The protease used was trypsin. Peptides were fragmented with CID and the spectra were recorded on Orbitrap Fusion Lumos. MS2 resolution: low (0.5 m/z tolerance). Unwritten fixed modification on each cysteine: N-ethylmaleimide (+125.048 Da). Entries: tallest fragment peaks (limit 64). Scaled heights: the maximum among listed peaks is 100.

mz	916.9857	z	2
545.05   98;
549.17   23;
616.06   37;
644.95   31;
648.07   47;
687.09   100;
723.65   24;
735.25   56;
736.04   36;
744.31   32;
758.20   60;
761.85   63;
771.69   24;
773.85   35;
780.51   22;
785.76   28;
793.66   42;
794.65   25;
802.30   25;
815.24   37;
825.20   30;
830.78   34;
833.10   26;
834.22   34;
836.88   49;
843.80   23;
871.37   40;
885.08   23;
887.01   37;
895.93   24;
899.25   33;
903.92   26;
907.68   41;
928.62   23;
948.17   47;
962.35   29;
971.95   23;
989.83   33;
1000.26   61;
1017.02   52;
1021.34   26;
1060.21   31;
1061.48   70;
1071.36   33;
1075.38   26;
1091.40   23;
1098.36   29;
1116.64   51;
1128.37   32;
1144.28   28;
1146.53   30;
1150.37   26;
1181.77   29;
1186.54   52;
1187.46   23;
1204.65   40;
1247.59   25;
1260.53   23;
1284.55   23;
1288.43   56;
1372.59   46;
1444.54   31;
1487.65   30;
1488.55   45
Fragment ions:
545.05	y5+
616.06	y6+ +A
687.09	y7+ +A
758.20	y8+ +A
871.37	y9+ +I
1000.26	y10+ +E
1071.36	y11+ +A
1186.54	y12+ +D
1487.65	y15+ +ETA
744.31	y15++
793.66	y16++ +V
833.10	b8+
962.35	b9+ +E
1075.38	b10+ +I
1146.53	b11+ +A
1288.43	b13+ +AA
1444.54	b15+ +GV
815.24	b8-H2O+
907.68	precursor-H2O++
1187.46	y12+ isotope
Likeliest peptide: FVVETADAEIAAAGVELK
ID confidence: very strong
PTMs: none | Elemental formula: C82H133N19O28 | Precursor mass error: +0.1 ppm | Share of listed intensity explained: 37% | Cleavages seen: 11 of 17 | Order not shown by the fragments: F1-V2, E4-A6, G14-V15, E16-K18